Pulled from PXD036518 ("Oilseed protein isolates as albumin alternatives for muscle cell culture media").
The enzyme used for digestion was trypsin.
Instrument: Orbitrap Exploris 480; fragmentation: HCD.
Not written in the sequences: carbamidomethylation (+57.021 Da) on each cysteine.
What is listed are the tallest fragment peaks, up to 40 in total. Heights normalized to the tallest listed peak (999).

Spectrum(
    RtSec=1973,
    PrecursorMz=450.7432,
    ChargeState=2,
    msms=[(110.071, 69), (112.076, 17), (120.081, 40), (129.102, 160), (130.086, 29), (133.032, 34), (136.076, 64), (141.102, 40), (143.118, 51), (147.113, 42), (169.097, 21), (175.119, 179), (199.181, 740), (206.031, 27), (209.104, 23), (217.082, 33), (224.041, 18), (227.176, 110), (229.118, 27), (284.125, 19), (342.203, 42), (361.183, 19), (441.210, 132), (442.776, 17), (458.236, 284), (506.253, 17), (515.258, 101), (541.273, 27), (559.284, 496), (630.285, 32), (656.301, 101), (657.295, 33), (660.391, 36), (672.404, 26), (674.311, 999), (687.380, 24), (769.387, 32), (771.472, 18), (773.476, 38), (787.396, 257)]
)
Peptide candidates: {"IIDTPGER": "99%"}
Modified residues: none
Calculated monoisotopic mass: 899.4712 Da
Mass error: +0.7 ppm
Bonds covered: 6 of 7
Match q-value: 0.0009
Residues the ladder does not order: G6-E7
Peak assignments: 175.12 -> y1, 199.18 -> a2, 217.08 -> DT internal, 227.18 -> b2, 229.12 -> ID internal, 284.13 -> PGE internal, 342.20 -> b3, 361.18 -> y3, 441.21 -> y4-NH3, 458.24 -> y4, 541.27 -> y5-H2O, 559.28 -> y5, 656.30 -> y6-H2O, 674.31 -> y6, 769.39 -> y7-H2O, 787.40 -> y7